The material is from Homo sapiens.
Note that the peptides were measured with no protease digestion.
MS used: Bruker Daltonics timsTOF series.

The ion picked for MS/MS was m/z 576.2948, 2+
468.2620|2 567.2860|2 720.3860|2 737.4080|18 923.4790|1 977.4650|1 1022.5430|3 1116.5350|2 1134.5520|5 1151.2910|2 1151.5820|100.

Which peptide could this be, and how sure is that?
EVADPTAHRR
Certainty: 0.99

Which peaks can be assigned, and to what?
- y3 +HRR, 468.2620
- y6 +PTA, 737.4080
- y8 +AD, 923.4790
- y9 +V, 1022.5430
- b9, 977.4650
- y6-NH3, 720.3860
- precursor-H2O++, 567.2860
- precursor, 1151.5820